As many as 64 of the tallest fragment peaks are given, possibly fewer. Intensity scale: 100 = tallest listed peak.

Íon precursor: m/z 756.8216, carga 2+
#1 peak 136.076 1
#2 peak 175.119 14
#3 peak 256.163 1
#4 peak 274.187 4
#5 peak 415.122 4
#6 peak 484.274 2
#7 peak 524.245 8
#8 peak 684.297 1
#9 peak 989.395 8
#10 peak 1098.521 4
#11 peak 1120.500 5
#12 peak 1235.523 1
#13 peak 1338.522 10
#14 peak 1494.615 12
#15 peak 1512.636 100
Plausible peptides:
  YNDKYPADYADR + a sodium ion in place of a proton (+21.982 Da) (site open), low, 40%
Peak identities:
y1: 175.119
y4: 524.245
y9: 1098.521
y10: 1235.523
b3: 415.122
b8: 989.395
b11: 1338.522
prec: 1512.636
immonium Y: 136.076

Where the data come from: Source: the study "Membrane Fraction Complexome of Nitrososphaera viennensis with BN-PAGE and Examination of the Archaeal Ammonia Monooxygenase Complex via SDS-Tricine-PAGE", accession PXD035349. The sample comes from Nitrososphaera viennensis EN76. The sample: strain: EN76; material: membrane fraction; medium: freshwater medium with ammonium chloride and pyruvate; setting: continuous bioreactor culture; extract: n-dodecyl-beta-D-maltoside solubilised membrane proteins, gel bands. The digest was prepared with trypsin. The instrument was Q Exactive HF. Multiply charged fragments may be listed at their singly charged m/z, since the data were charge-deconvoluted.